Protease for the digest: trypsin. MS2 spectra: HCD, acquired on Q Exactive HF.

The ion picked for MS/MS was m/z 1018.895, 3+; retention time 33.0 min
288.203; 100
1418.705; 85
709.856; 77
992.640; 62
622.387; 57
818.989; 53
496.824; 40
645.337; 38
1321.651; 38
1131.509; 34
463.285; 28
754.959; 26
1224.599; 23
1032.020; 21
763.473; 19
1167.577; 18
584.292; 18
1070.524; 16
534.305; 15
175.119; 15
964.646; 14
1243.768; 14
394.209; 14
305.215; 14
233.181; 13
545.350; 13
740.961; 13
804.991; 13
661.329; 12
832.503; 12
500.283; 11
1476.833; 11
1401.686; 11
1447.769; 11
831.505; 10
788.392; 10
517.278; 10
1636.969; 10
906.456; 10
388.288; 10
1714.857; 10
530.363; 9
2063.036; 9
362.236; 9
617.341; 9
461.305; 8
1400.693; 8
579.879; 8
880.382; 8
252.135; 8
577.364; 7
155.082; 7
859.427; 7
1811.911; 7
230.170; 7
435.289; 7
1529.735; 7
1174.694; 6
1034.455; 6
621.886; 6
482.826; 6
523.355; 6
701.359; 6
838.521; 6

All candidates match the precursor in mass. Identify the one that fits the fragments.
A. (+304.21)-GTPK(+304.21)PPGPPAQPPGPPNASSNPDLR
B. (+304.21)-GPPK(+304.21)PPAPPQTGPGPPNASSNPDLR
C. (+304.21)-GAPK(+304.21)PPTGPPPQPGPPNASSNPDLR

The answer is (+304.21)-GTPK(+304.21)PPGPPAQPPGPPNASSNPDLR, option A.

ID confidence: confident
Fragment assignments: 175.12 (y1); 288.20 (y2); 500.28 (y4); 701.36 (y6); 788.39 (y7); 859.43 (y8); 1070.52 (y10); 1167.58 (y11); 584.29 (y11(2+)); 1224.60 (y12); 1321.65 (y13); 661.33 (y13(2+)); 1418.71 (y14); 709.86 (y14(2+)); 1714.86 (y17); 1811.91 (y18); 906.46 (y18(2+)); 2063.04 (y21); 1032.02 (y21(2+)); 362.24 (b1); 463.29 (b2); 992.64 (b4); 496.82 (b4(2+)); 545.35 (b5(2+)); 1243.77 (b7); 622.39 (b7(2+)); 754.96 (b10(2+)); 1636.97 (b11); 818.99 (b11(2+)); 1400.69 (y14-H2O); 1401.69 (y14-NH3); 1529.74 (y15-NH3); 435.29 (a2); 964.65 (a4); 155.08 (internal-PG); 252.14 (internal-PPG); 394.21 (internal-PPAQ); 517.28 (internal-PPGPPA); 530.36 (internal-PK(+304.21)); 305.22 (intact tag)